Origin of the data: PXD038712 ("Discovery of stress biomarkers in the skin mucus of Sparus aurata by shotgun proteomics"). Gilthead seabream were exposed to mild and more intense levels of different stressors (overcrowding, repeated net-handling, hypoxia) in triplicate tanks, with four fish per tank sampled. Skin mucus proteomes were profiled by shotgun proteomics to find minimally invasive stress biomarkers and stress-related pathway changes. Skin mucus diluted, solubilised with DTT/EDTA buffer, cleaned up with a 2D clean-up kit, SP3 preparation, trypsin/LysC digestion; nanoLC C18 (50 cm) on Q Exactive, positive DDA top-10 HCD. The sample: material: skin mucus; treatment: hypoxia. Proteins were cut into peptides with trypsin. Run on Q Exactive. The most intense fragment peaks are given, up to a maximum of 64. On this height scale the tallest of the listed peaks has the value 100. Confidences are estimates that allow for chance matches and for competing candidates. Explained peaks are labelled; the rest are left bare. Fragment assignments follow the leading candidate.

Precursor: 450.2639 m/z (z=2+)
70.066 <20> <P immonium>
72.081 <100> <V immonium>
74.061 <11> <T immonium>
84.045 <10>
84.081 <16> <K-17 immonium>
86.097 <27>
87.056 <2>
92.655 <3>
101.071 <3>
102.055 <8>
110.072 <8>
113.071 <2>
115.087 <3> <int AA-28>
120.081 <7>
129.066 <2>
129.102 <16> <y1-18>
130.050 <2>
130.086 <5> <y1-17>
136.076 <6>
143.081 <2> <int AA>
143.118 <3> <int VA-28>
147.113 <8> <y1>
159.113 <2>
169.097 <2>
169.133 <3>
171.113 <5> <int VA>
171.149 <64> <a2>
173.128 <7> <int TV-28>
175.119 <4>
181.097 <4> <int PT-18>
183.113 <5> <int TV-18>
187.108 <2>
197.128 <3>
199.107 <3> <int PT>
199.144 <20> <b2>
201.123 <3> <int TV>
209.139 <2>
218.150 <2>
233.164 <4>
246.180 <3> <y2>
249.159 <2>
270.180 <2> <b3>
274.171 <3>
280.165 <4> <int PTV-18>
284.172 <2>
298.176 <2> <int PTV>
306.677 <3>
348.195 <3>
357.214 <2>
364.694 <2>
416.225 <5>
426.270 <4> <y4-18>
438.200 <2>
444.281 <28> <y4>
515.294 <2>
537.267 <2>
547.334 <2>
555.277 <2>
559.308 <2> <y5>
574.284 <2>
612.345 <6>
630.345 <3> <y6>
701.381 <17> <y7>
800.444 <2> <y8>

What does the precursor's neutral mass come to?
Using (m/z − 1.00728) × 2, the mass is 898.513 Da.

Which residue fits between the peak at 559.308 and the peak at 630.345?
gap=71.037; residue=alanine (A); residue mass=71.037

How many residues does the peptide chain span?
Residues: 9.

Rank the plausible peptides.
* VVAADPTVK (99%)

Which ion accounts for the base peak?
The m/z 72.081 peak is V immonium, meaning the immonium ion of valine.